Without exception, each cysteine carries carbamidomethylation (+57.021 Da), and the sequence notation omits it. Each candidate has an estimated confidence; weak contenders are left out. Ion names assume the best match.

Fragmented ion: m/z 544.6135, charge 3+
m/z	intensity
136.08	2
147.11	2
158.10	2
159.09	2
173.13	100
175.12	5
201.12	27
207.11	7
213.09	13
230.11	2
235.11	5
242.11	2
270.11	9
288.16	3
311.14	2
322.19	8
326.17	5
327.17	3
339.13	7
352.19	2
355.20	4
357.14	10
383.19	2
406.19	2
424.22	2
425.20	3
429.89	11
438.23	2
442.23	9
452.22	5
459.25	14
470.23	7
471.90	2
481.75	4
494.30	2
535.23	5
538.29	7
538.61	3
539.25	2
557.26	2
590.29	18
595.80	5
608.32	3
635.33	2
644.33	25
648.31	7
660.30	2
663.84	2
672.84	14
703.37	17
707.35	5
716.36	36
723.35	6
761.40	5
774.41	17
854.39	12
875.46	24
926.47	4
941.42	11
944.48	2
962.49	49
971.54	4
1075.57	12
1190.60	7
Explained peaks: 173.13 -> a2, 716.36 -> y14++, 201.12 -> b2, 644.33 -> y12++, 672.84 -> y13++, 442.23 -> b5, 1190.60 -> y11, 707.35 -> y14-H2O++, 761.40 -> y7-NH3, 595.80 -> y11++, 288.16 -> b3, 327.17 -> b4-H2O, 538.61 -> p-H2O+++, 424.22 -> b5-H2O, 635.33 -> y12-H2O++, 147.11 -> y1, 242.11 -> SGP internal, 663.84 -> y13-H2O++
Peptide: LSSGPSSHTTKLSDSK
ID confidence: 0.90
Other candidates: none in contention
Mods: none | Elemental formula: C67H114N20O27 | Precursor error: +1.5 ppm | Matched intensity: 42% | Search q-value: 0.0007 | Protein match: LOW QUALITY PROTEIN: C2 calcium-dependent domain-containing protein 6 isoform X2 (C2cd6, A0A9J7GS73) | Protein positions: 748-763 | Organism: Cricetulus griseus | Precursor neutral mass: 1630.819 Da | Stretches of unproven order: L1-S2, S6-S15
Another precursor seems to contribute: FSMDFWQK, charge 2, m/z 544.75; its peaks: 235.11 -> b2, 608.32 -> y4, 723.35 -> y5, 854.39 -> y6, 941.42 -> y7

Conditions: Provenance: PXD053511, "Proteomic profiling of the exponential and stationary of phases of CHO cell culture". Origin (species): Cricetulus griseus. Protein digestion was performed with trypsin. Instrument: Orbitrap Eclipse (fragmentation by HCD).